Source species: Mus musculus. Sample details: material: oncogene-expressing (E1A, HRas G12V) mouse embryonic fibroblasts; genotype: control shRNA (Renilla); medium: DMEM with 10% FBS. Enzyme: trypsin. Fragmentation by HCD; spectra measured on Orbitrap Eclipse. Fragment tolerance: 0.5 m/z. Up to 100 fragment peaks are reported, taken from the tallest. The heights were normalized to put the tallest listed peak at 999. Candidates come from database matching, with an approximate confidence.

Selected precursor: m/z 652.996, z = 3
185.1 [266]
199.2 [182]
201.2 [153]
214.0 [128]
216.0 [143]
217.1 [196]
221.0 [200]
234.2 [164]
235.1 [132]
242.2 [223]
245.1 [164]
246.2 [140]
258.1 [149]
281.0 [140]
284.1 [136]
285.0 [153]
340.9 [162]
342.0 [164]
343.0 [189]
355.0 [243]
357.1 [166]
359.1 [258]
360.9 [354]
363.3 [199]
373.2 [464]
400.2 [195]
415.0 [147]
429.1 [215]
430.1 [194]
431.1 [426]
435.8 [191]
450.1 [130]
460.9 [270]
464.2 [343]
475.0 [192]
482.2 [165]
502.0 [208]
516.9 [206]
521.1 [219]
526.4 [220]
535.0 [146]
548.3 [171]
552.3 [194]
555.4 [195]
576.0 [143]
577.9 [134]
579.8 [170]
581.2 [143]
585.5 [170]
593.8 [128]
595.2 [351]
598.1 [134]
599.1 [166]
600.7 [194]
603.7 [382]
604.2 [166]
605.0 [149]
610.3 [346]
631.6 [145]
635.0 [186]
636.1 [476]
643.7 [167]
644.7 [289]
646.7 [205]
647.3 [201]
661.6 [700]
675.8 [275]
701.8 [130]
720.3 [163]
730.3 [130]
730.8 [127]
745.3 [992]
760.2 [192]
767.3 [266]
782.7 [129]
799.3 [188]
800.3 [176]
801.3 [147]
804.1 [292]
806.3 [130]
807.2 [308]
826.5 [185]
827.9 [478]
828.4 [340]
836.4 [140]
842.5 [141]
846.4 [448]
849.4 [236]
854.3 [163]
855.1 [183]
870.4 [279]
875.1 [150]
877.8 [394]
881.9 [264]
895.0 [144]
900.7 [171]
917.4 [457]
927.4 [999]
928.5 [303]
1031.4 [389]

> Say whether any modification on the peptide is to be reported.
No reportable modification.

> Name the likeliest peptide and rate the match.
RAAAASAAEAGIATPGTEGER
Posterior probability: 99%

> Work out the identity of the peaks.
y7 at 745.3 | y7++ at 373.2 | y8 +T at 846.4 | y9 +A at 917.4 | y12++ +AGI at 579.8 | b9++ at 400.2 | b10 +A at 870.4 | b10++ at 435.8 | b11 +G at 927.4 | b11++ at 464.2 | b19++ at 827.9 | b9 or b18++ at 799.3 | b11 isotope at 928.5

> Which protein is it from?
Isoform Rpn10B of 26S proteasome non-ATPase regulatory subunit 4 (Psmd4, O35226-2), residues 237 to 257 (other genes whose proteins hold it: 2).

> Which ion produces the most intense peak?
Ion b11 is the peak at m/z 927.4: the first 11 residues (RAAAASAAEAG), charge 1+.

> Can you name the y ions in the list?
y7, y8, y9 and y12.

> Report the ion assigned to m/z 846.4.
m/z 846.4 is y8: the last 8 residues (TPGTEGER), charge 1+.